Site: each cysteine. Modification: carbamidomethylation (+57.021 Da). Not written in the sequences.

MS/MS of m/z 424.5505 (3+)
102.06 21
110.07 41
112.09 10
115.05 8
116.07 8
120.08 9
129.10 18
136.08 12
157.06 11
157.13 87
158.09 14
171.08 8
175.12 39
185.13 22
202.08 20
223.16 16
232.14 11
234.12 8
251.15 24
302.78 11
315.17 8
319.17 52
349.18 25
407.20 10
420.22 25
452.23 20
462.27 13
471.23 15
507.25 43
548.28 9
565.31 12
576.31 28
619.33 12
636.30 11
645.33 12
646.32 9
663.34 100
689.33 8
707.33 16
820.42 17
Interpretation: SNLHIAESTSGR
Reliability: near certain, 99%
Formula: C51H86N18O20
Theoretical neutral mass: 1270.6266 Da
Matched intensity: 51%
Observed mass: 1270.630 Da
Stretches of unproven order: S1-N2
Annotated peaks: 102.06 = immonium E, 110.07 = immonium H, 112.09 = immonium R-NH3, 158.09 = y1-NH3, 175.12 = y1, 202.08 = b2, 223.16 = internal-LH-CO, 232.14 = y2, 251.15 = internal-LH, 315.17 = b3, 319.17 = y3, 420.22 = y4, 452.23 = b4, 507.25 = y5, 548.28 = b5-NH3, 565.31 = b5, 619.33 = b6-NH3, 636.30 = y6, 689.33 = y7-H2O, 707.33 = y7, 820.42 = y8
Apparently also in the isolation window: ALSNLSSR, charge 2, m/z 424.24; its peaks: 185.13 = b2, 349.18 = y3, 462.27 = y4, 576.31 = y5, 663.34 = y6

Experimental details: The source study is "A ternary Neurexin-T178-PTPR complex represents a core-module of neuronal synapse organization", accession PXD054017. The study's record names Mus musculus and Rattus norvegicus. Protein cleavage by trypsin. Fragmented by HCD.